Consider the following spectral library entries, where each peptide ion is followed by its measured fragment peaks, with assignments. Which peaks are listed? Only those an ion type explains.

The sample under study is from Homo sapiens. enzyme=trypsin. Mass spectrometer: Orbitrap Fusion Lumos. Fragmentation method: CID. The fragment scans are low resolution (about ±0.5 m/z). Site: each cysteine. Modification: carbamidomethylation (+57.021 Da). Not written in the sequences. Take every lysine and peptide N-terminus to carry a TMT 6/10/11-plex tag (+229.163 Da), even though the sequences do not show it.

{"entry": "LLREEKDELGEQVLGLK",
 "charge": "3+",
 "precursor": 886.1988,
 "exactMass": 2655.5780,
 "data": [[376.33, 25, "y1"], [546.39, 47, "y3"], [547.38, 17, "y3 M+1"], [659.48, 50, "y4"], [660.61, 18, "y4 M+1"], [671.90, 87, "b7(2+)"], [736.70, 35, "b8(2+)"], [758.55, 19, "y5"], [821.59, 21, "b10(2+)"], [868.56, 19, "y6-H2O"], [869.64, 29, "y6-NH3"], [950.27, 90, "b12(2+)"], [999.79, 100, "b13(2+)"], [1056.33, 83, "b14(2+)"], [1072.70, 14, "y8"], [1084.92, 27, "b15(2+)"], [1141.50, 32, "b16(2+)"], [1314.83, 29, "y10"], [1315.77, 21, "y10 M+1"]]}
Probability correct: 0.99

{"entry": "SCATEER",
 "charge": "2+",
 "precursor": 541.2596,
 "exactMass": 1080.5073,
 "data": [[175.25, 13, "y1"], [286.29, 3, "y2-H2O"], [287.30, 6, "y2-NH3"], [304.28, 67, "y2"], [317.35, 3, "b1"], [477.36, 6, "b2"], [530.37, 4, "b3-H2O"], [532.52, 28, "precursor-H2O(2+)"], [548.41, 6, "b3"], [605.43, 5, "y5"], [631.44, 3, "b4-H2O"], [649.49, 14, "b4"], [750.49, 9, "a5"], [760.47, 8, "b5-H2O"], [765.42, 5, "y6"], [778.50, 100, "b5"], [779.40, 9, "b5 M+1"], [907.47, 31, "b6"], [908.40, 4, "b6 M+1"]]}
Probability correct: 0.99

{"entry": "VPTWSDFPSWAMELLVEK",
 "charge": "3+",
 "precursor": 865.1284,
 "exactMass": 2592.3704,
 "data": [[329.35, 4, "b1"], [376.28, 26, "y1"], [487.30, 5, "y2-H2O"], [505.31, 42, "y2"], [506.22, 9, "y2 M+1"], [586.39, 4, "y3-H2O"], [604.42, 36, "y3"], [605.37, 8, "y3 M+1"], [717.52, 18, "y4"], [718.55, 6, "y4 M+1"], [752.60, 11, "b11(2+)"], [830.43, 3, "y5"], [882.67, 21, "b13(2+)"], [939.27, 84, "b14(2+)"], [995.76, 83, "b15(2+)"], [1045.25, 100, "b16(2+)"], [1062.53, 11, "b7"], [1063.55, 8, "b7 M+1"], [1109.85, 20, "b17(2+)"], [1432.72, 3, "b10"]]}
Probability correct: 0.99

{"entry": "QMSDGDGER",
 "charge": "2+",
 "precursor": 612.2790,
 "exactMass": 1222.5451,
 "data": [[175.20, 4, "y1"], [358.27, 7, "b1"], [361.25, 77, "y3"], [362.19, 4, "y3 M+1"], [489.28, 5, "b2"], [533.23, 65, "y5"], [534.39, 6, "y5 M+1"], [576.47, 4, "b3"], [603.49, 69, "precursor-H2O(2+)"], [691.38, 84, "b4"], [692.40, 4, "b4 M+1"], [735.40, 4, "y7"], [748.51, 5, "b5"], [863.48, 100, "b6"], [866.45, 9, "y8"], [920.52, 5, "b7"], [1049.59, 20, "b8"]]}
Probability correct: 0.99

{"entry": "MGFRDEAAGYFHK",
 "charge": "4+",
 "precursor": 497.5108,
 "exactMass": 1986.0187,
 "data": [[257.23, 34, "y2(2+)"], [376.28, 57, "y1"], [400.13, 10, "b2-H2O"], [418.68, 10, "b5(2+)"], [483.34, 13, "b6(2+)"], [512.04, 9, "y7(2+)"], [513.36, 32, "y2"], [582.88, 30, "b9(2+)"], [664.29, 68, "b10(2+)"], [738.04, 100, "b11(2+)"]]}
Probability correct: 0.99